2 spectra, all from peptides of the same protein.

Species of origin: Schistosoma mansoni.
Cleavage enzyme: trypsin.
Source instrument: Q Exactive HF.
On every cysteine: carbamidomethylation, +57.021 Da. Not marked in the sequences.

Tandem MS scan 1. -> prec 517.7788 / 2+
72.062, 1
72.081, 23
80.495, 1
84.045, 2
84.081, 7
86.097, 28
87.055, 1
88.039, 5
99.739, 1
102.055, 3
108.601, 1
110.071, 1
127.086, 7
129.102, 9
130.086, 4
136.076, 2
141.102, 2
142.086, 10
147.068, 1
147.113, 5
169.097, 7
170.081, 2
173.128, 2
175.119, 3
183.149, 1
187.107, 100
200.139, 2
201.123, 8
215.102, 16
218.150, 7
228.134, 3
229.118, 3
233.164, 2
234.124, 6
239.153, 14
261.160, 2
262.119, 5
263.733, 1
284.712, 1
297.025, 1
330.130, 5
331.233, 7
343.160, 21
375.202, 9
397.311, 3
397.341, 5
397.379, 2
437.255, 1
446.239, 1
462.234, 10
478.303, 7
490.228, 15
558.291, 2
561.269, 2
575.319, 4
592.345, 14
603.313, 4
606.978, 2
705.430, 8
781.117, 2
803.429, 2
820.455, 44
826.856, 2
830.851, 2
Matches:
#1 DVDINFLAK: 99%
Peak annotations: 147.113 = y1; 218.150 = y2; 331.233 = y3; 478.303 = y4; 592.345 = y5; 705.430 = y6; 820.455 = y7; 215.102 = b2; 330.130 = b3; 129.102 = y1-H2O; 130.086 = y1-NH3; 200.139 = y2-H2O; 201.123 = y2-NH3; 575.319 = y5-NH3; 803.429 = y7-NH3; 88.039 = a1; 187.107 = a2; 228.134 = int. IN; 229.118 = int. DI; 233.164 = int. FL-CO; 234.124 = int. NF-CO; 261.160 = int. FL; 262.119 = int. NF; 343.160 = int. DIN; 375.202 = int. INF; 446.239 = int. NFLA; 490.228 = int. DINF; 72.081 = immonium V; 84.081 = immonium K-NH3; 86.097 = immonium L/I; 87.055 = immonium N

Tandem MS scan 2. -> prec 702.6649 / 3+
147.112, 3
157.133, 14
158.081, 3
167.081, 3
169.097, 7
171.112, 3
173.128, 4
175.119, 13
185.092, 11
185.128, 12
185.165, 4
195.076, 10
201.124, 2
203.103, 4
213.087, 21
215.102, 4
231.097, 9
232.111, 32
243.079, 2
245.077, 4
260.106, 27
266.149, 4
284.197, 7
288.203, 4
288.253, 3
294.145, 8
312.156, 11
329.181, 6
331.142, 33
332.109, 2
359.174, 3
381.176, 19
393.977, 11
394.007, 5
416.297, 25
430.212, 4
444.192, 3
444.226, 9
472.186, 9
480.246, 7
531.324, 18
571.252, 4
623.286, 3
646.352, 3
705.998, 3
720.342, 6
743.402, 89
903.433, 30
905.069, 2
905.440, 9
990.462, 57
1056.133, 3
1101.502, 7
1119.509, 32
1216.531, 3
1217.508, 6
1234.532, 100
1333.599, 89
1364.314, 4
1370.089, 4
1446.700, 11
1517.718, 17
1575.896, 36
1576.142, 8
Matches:
#1 ETVCVAIVDESCPDDKIR: 99%
Peak annotations: 175.119 = y1; 288.203 = y2; 416.297 = y3; 531.324 = y4; 646.352 = y5; 743.402 = y6; 903.433 = y7; 990.462 = y8; 1119.509 = y9; 1234.532 = y10; 1333.599 = y11; 1517.718 = y13; 231.097 = b2; 1101.502 = y9-H2O; 1216.531 = y10-H2O; 1217.508 = y10-NH3; 213.087 = b2-H2O; 312.156 = b3-H2O; 472.186 = b4-H2O; 571.252 = b5-H2O; 203.103 = a2; 157.133 = int. AI-CO; 171.112 = int. VA; 173.128 = int. TV-CO; 185.128 = int. AI; 201.124 = int. TV; 215.102 = int. VD; 232.111 = int. VC-CO; 245.077 = int. DE; 260.106 = int. VC; 284.197 = int. VAI; 331.142 = int. CVA; 332.109 = int. DES; 359.174 = int. VCV; 430.212 = int. VCVA; 444.226 = int. CVAI

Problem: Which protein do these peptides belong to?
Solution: vesicle-fusing ATPase (G4M0P7).

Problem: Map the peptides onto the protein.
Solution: ETVCVAIVDESCPDDKIR (63-80), DVDINFLAK (666-674).

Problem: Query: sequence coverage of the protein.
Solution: The peptides include 27 of the 803 residues of the protein (3%).